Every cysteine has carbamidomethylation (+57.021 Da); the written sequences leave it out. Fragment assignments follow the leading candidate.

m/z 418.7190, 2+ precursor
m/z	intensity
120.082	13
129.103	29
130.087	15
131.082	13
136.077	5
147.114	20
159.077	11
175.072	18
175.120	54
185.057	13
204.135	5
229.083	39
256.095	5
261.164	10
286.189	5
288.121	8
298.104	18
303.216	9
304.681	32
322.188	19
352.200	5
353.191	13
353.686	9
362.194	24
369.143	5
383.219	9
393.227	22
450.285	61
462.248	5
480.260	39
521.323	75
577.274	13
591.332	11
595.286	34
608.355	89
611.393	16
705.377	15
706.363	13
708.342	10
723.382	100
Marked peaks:
  147.114 y(1)
  303.216 y(2)
  450.285 y(3)
  521.323 y(4)
  261.164 y(4)^2
  608.355 y(5)
  304.681 y(5)^2
  723.382 y(6)
  362.194 y(6)^2
  229.083 b(2)
  129.103 y(1)-18
  130.087 y(1)-17
  286.189 y(2)-17
  591.332 y(5)-17
  705.377 y(6)-18
  353.191 y(6)-18^2
  298.104 b(3)-18
  369.143 b(4)-18
  288.121 a(3)
  131.082 internal SA-28
  159.077 internal SA
  462.248 internal SAFR
  120.082 imm F
Sequence: [Acetyl]-ADSAFRK
Match probability: 0.99
Other possibilities: none in contention
Modifications: acetylation on the N-terminus | Calculated monoisotopic mass: 835.4188 Da | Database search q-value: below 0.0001 | Stretches of unproven order: none

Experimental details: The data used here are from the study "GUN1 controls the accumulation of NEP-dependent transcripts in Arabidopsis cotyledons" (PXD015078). Origin (species): Arabidopsis thaliana. Sample details: strain: Col-0; genotype: wild type; material: seedlings (cotyledons); treatment: lincomycin; time: 6 days after sowing; extract: soluble protein fraction. The protease here was trypsin. The data come from Q Exactive.